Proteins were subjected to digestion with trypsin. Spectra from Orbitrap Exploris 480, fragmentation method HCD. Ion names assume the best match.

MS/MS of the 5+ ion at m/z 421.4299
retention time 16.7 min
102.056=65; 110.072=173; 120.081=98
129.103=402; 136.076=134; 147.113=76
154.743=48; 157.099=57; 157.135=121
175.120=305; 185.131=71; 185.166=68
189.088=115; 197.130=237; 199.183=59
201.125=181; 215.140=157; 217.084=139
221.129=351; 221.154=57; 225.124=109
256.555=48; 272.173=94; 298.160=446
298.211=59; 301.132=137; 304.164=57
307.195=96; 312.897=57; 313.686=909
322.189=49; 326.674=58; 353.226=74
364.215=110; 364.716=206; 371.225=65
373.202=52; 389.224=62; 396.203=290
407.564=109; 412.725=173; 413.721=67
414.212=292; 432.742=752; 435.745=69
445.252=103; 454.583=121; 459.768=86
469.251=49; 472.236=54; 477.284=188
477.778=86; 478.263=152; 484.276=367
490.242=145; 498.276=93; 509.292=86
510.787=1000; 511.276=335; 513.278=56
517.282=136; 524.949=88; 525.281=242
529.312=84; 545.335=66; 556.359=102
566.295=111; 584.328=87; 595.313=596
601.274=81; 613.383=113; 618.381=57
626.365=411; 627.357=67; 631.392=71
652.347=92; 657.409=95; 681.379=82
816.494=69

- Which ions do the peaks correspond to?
  175.120 → y1
816.494 → y7
477.284 → y8²⁺
584.328 → y10²⁺
681.379 → y12²⁺
454.583 → y12³⁺
478.263 → y13³⁺
301.132 → b2
414.212 → b3
513.278 → b4
396.203 → b3-H2O
102.056 → imm(E)
110.072 → imm(H)
136.076 → imm(Y)

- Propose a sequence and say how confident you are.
  * HYLVGTAGHVDHGKTELIR (confidence 0.99)

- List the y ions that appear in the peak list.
  y1, y7, y8, y10, y12 and y13.

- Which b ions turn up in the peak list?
  b2, b3 and b4.

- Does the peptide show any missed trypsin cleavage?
  1, C-terminal to K14.

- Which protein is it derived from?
  Selenocysteine-specific elongation factor (DEACI_0437, A0A8S0W1S3), residues 5 to 23.